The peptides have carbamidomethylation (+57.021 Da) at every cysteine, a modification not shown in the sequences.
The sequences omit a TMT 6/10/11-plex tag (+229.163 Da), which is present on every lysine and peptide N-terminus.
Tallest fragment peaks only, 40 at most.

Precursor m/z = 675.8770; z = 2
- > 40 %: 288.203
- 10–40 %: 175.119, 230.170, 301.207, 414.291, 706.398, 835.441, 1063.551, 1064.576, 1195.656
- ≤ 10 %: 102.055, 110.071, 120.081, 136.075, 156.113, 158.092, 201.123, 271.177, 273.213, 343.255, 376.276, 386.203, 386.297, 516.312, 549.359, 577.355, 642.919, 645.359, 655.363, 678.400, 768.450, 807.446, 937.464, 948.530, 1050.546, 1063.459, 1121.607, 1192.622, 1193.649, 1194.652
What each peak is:
y_1 175.119
y_2 288.203
y_4 516.312
y_5 645.359
y_7 937.464
y_8 1050.546
b_1 301.207
b_2 414.291
b_3 577.355
b_4 706.398
b_5 835.441
b_6 948.530
b_7 1063.551
y_1-NH3 158.092
y_2-NH3 271.177
y_3-NH3 386.203
a_1 273.213
a_2 386.297
a_3 549.359
a_4 678.400
a_5 807.446
E immonium 102.055
Y immonium 136.075
intact tag 230.170
Leading candidate: ALYEELDLR - 0.99
Mass error: +0.1 ppm | Bonds covered: 8 of 8 | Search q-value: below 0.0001 | Observed mass: 1349.739 Da | Order not shown by the fragments: none

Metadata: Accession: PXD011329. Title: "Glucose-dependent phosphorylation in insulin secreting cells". Species of origin: Rattus norvegicus. Conditions of this sample: strain: INS-1E; material: cell lysate; medium: Krebs-Ringer bicarbonate HEPES buffer; multiplexed conditions: high glucose 16.7 mM and low glucose 2.5 mM at 5, 30 and 60 min. The proteins were cleaved with trypsin. Acquisition instrument: LTQ Orbitrap Elite.